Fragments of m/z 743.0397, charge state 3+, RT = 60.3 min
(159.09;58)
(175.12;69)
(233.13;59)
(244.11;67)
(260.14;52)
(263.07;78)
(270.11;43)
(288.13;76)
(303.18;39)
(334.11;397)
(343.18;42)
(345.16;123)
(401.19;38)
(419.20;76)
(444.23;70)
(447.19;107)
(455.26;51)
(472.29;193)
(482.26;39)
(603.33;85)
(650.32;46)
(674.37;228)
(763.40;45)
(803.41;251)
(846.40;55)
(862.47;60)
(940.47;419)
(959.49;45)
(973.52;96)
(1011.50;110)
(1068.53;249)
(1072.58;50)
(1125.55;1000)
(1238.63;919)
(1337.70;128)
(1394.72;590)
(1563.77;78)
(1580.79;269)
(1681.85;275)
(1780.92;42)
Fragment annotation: y1 +R (175.12), y4 +PTV (472.29), y5 +M (603.33), y6 +A (674.37), y7 +E (803.41), y8 +H (940.47), y9 +A (1011.50), y10 +G (1068.53), y11 +G (1125.55), y12 +L (1238.63), y13 +V (1337.70), y14 +G (1394.72), y15 +W (1580.79), y16 +T (1681.85), y17 +V (1780.92), b3 +ADM(ox) (334.11), b4 +L (447.19), y4-NH3 (455.26), y15-NH3 (1563.77), b3-CH4SO (270.11), b5-CH4SO (482.26), a4 (419.20), int. WG (244.11), int. TW-CO (260.14), int. DM(ox) (263.07), int. TW (288.13), int. WGV (343.18), int. TWG (345.16), int. AMPT (401.19), int. VTWG (444.23), imm. W (159.09)
Possible peptides:
  ADM(ox)LVTWGVLGGAHEAMPTVR: 99%
Modified residues: oxidation on M3; Chemical formula: C97H155N27O29S2; Calculated monoisotopic mass: 2226.0925 Da; Precursor error: +2.1 ppm; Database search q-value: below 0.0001; Protein match: Lipoprotein (FUT82_13940, A0A0B7GWM5); Order not fixed by the main ion series: A1-M3, P18-V20

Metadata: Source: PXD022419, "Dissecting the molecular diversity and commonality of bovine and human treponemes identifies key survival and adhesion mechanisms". Sample details: organism: Treponema phagedenis; material: cell pellet. Proteolysis was carried out with trypsin. Measurements were performed with Q Exactive as the instrument.